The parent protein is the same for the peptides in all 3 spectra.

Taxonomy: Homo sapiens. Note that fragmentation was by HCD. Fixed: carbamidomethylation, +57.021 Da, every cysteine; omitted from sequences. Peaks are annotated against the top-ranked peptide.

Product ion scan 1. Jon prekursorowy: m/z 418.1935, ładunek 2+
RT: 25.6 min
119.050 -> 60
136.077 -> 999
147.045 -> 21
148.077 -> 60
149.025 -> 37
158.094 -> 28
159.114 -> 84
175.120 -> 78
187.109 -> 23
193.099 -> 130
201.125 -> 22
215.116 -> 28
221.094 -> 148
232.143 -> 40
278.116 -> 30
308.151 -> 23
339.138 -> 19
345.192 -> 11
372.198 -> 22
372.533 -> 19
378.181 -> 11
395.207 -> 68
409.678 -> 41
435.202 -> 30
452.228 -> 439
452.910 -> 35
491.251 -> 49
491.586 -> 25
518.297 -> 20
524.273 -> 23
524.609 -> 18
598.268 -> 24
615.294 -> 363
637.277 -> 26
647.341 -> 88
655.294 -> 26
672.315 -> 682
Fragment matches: 175.120 is y1; 232.143 is y2; 395.207 is y3; 452.228 is y4; 615.294 is y5; 308.151 is y5++; 672.315 is y6; 221.094 is b2; 158.094 is y1-NH3; 215.116 is y2-NH3; 378.181 is y3-NH3; 435.202 is y4-NH3; 598.268 is y5-NH3; 655.294 is y6-NH3; 193.099 is a2; 409.678 is precursor-NH3++; 278.116 is internal-GYG; 136.077 is imm. Y
Hits: {"YGYGYGR": 0.99}

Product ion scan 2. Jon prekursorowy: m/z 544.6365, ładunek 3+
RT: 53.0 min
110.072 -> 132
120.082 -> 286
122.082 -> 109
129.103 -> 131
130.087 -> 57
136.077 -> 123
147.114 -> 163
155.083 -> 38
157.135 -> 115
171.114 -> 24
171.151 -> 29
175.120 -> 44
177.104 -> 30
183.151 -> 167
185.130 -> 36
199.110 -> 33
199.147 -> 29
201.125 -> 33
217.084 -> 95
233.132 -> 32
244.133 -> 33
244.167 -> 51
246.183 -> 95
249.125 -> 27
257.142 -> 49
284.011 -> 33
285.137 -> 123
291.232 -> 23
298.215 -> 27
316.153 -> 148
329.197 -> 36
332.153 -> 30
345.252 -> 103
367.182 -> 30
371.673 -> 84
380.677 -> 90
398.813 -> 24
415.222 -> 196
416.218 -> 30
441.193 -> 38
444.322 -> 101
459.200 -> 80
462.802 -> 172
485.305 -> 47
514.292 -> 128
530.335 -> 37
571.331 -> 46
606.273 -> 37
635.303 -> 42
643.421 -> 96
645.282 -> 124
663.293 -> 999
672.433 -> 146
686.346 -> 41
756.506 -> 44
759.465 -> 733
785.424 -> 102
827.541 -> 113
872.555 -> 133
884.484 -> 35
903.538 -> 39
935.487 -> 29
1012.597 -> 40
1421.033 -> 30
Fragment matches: 147.114 is y1; 246.183 is y2; 345.252 is y3; 444.322 is y4; 672.433 is y6; 759.465 is y7; 872.555 is y8; 485.305 is y9++; 285.137 is b2; 459.200 is b4; 606.273 is b5; 663.293 is b6; 332.153 is b6++; 380.677 is b7++; 129.103 is y1-H2O; 130.087 is y1-NH3; 441.193 is b4-H2O; 645.282 is b6-H2O; 371.673 is b7-H2O++; 257.142 is a2; 635.303 is a6; 155.083 is internal-GP; 171.151 is internal-VV-CO; 199.147 is internal-VV; 201.125 is internal-IS; 217.084 is internal-SE; 298.215 is internal-VVV; 316.153 is internal-SEV; 415.222 is internal-SEVV; 110.072 is imm. H; 120.082 is imm. F
Hits: {"HFSSFGPISEVVVVK": 0.99}

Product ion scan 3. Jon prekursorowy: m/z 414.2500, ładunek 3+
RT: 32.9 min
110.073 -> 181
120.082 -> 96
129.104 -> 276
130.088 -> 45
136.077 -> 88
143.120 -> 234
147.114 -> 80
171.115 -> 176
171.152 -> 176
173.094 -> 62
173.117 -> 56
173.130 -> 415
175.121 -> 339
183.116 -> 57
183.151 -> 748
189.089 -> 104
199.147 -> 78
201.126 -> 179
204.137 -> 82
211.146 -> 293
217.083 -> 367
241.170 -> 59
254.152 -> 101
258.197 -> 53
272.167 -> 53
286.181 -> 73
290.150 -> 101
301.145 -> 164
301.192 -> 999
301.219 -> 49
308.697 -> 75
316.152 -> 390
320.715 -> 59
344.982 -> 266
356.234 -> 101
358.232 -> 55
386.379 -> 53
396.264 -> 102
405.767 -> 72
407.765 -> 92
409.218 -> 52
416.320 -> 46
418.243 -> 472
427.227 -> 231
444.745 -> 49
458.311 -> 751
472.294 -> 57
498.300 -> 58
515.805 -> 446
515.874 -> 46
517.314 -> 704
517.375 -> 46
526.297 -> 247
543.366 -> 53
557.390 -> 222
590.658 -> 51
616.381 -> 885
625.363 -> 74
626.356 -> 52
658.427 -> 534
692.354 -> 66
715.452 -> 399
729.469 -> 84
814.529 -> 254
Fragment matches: 175.121 is y1; 290.150 is y2; 418.243 is y3; 517.314 is y4; 616.381 is y5; 308.697 is y5++; 715.452 is y6; 358.232 is y6++; 814.529 is y7; 407.765 is y7++; 472.294 is y8++; 515.805 is y9++; 211.146 is b2; 427.227 is b4; 526.297 is b5; 625.363 is b6; 409.218 is b4-H2O; 183.151 is a2; 498.300 is a5; 171.152 is internal-VV-CO; 173.130 is internal-IS-CO; 183.116 is internal-IS-H2O; 189.089 is internal-SE-CO; 199.147 is internal-VV; 201.126 is internal-IS; 217.083 is internal-SE; 316.152 is internal-SEV
Hits: {"PISEVVVVKDR": 0.99}

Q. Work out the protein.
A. RNA-binding protein 3 (RBM3, P98179).

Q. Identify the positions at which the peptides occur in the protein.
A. HFSSFGPISEVVVVK (25-39), PISEVVVVKDR (31-41), YGYGYGR (125-131).

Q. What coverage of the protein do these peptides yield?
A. Out of 157 residues, 24; that is 15%.